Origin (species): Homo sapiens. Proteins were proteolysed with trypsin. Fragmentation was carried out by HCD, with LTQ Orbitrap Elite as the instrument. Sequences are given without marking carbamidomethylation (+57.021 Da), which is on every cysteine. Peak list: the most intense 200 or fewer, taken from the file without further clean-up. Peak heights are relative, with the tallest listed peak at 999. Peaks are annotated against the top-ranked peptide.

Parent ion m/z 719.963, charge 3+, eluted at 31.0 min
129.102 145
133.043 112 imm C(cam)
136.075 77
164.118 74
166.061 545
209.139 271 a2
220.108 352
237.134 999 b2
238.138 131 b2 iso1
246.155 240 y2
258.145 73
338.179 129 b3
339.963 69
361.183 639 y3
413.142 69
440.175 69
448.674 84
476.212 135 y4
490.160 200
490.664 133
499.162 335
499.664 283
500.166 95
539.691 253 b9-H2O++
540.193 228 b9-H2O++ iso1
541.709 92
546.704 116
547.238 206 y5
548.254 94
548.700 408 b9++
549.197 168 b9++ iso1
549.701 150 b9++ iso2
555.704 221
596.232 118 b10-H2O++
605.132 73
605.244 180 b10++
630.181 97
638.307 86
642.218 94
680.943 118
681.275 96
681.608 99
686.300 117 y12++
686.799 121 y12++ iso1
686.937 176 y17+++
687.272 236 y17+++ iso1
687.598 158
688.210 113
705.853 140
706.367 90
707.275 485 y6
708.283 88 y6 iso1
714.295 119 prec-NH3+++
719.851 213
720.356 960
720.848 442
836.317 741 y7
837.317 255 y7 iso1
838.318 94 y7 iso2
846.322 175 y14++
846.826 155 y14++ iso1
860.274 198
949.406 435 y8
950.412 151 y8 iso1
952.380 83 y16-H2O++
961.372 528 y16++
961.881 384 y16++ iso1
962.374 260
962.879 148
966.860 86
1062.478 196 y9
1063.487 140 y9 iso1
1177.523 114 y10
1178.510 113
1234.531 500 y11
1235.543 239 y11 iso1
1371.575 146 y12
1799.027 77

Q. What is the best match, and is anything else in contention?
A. {"VHTECCHGDLLECADDRA": "99%"}